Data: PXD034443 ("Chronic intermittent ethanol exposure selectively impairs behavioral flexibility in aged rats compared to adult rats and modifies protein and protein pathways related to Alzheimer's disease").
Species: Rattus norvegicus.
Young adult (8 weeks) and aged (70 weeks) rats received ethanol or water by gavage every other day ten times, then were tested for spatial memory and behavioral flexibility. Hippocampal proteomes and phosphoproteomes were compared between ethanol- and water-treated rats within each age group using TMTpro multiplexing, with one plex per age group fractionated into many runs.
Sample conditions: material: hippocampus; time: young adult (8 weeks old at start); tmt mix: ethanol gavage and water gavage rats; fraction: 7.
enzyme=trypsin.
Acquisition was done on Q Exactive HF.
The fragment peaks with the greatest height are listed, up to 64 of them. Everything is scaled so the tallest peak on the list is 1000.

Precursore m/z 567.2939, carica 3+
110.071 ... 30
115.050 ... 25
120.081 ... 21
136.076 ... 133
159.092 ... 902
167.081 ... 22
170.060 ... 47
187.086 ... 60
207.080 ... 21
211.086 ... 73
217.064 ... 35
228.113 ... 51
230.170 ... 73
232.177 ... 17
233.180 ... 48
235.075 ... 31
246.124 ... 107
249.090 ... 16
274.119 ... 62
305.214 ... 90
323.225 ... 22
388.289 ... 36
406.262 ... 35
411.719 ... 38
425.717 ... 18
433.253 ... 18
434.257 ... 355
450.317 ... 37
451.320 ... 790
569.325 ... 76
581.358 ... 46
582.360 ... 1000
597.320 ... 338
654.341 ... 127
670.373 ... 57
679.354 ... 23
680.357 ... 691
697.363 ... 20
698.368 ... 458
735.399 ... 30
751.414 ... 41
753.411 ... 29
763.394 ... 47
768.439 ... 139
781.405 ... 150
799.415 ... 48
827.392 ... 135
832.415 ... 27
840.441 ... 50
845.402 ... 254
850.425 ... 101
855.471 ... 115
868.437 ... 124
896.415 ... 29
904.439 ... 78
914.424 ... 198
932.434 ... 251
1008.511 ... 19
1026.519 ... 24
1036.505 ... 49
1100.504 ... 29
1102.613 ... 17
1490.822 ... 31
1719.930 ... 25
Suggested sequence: [TMTpro]-EYTM[Oxidation]SWMK[TMTpro]
Chance of being right: 99%
Chemical formula: C64[13C]14H120N12[15N]4O21S2 | Calculated mass: 1698.8606 Da | Backbone bonds with an ion: 7 of 7 | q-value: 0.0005 | From protein: NAD-dependent protein deacetylase sirtuin-2 (Sirt2, Q5RJQ4) | Residues: 166-173 | Organism: Rattus norvegicus
Interpreted peaks: imm(Y) at 136.076 | imm(W) at 159.092 | int M[Oxidation]S-CO at 207.080 | int M[Oxidation]S-H2O at 217.064 | int M[Oxidation]S at 235.075 | int SW-CO at 246.124 | int TM[Oxidation] at 249.090 | int SW at 274.119 | whole tag at 305.214 | a1 at 406.262 | b1 at 434.257 | y1 at 451.320 | a2 at 569.325 | y2 at 582.360 | b2 at 597.320 | a3 at 670.373 | b3-H2O at 680.357 | b3 at 698.368 | y3-NH3 at 751.414 | y3 at 768.439 | b4-CH4SO at 781.405 | b4-H2O at 827.392 | b4 at 845.402 | y4 at 855.471 | b5-CH4SO at 868.437 | a5 at 904.439 | b5-H2O at 914.424 | b5 at 932.434 | b6-H2O at 1100.504